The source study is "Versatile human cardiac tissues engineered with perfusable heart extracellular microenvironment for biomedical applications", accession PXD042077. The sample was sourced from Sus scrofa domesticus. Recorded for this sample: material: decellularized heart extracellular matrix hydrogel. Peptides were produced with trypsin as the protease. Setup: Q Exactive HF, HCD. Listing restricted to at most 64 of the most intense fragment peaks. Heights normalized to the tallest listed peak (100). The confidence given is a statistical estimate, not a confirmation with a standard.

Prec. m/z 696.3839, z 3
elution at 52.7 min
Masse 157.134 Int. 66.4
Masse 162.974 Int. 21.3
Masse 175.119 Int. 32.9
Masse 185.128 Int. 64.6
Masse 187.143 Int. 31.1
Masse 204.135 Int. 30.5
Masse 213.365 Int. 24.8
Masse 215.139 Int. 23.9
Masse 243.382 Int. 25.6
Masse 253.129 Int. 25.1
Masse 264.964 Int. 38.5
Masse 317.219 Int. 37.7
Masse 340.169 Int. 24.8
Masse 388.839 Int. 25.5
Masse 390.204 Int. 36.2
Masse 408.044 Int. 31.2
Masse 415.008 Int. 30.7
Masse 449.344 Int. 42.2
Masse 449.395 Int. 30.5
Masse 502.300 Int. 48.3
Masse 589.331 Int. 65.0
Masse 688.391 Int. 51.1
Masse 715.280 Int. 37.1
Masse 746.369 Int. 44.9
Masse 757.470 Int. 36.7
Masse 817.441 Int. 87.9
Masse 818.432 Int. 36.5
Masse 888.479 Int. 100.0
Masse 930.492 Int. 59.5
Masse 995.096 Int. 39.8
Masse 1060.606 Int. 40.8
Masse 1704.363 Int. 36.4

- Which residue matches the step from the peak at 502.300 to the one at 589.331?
  The separation is 87.031, consistent with serine (S) at residue mass 87.032.

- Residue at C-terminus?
  The residue is lysine (K).

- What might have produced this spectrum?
  ALVFGEELAVAVAEVSGQLGK (confident)

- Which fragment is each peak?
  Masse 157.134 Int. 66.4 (a(2))
Masse 162.974 Int. 21.3 (unknown)
Masse 175.119 Int. 32.9 (unknown)
Masse 185.128 Int. 64.6 (b(2))
Masse 187.143 Int. 31.1 (unknown)
Masse 204.135 Int. 30.5 (y(2))
Masse 213.365 Int. 24.8 (unknown)
Masse 215.139 Int. 23.9 (unknown)
Masse 243.382 Int. 25.6 (unknown)
Masse 253.129 Int. 25.1 (unknown)
Masse 264.964 Int. 38.5 (unknown)
Masse 317.219 Int. 37.7 (y(3))
Masse 340.169 Int. 24.8 (unknown)
Masse 388.839 Int. 25.5 (unknown)
Masse 390.204 Int. 36.2 (unknown)
Masse 408.044 Int. 31.2 (unknown)
Masse 415.008 Int. 30.7 (unknown)
Masse 449.344 Int. 42.2 (unknown)
Masse 449.395 Int. 30.5 (unknown)
Masse 502.300 Int. 48.3 (y(5))
Masse 589.331 Int. 65.0 (y(6))
Masse 688.391 Int. 51.1 (unknown)
Masse 715.280 Int. 37.1 (unknown)
Masse 746.369 Int. 44.9 (b(7))
Masse 757.470 Int. 36.7 (unknown)
Masse 817.441 Int. 87.9 (y(8))
Masse 818.432 Int. 36.5 (unknown)
Masse 888.479 Int. 100.0 (y(9))
Masse 930.492 Int. 59.5 (b(9))
Masse 995.096 Int. 39.8 (unknown)
Masse 1060.606 Int. 40.8 (unknown)
Masse 1704.363 Int. 36.4 (unknown)

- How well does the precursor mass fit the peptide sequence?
  Theory gives m/z 696.3843; the error is then -0.6 ppm.

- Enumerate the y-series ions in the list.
  y2, y3, y5, y6, y8 and y9.